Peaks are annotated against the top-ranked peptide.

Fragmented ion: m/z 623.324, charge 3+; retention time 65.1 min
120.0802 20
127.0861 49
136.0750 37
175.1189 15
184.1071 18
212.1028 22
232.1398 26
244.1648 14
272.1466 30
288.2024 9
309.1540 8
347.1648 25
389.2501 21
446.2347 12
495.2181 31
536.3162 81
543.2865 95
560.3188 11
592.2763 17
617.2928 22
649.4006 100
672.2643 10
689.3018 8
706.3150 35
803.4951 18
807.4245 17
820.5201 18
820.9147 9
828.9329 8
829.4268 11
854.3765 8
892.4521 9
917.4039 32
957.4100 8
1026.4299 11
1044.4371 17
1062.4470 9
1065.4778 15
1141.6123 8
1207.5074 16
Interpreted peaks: 175.1189 [y1 +R], 288.2024 [y2 +I], 389.2501 [y3 +T], 536.3162 [y4 +F], 649.4006 [y5 +L], 828.9329 [y14(2+)], 212.1028 [b2 +NP], 309.1540 [b3 +P], 706.3150 [b7], 917.4039 [b9 +PN], 184.1071 [a2], 495.2181 [internal PPNAD], 120.0802 [immonium F]
Best hit: NPPPNADPNMK[+43.0058]LFTIR
Certainty: fairly high, 90%
Molecular formula: C82H130N24O24S; Matched intensity: 43%; Backbone bonds with an ion: 9 of 15; Observed mass: 1866.950 Da

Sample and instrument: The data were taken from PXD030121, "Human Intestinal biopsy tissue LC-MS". Sample organism: Homo sapiens. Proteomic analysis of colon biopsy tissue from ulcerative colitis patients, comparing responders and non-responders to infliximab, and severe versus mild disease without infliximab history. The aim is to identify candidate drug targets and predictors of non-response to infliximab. Cleaved with trypsin. The spectra come from Orbitrap Exploris 480, and fragmentation was by HCD.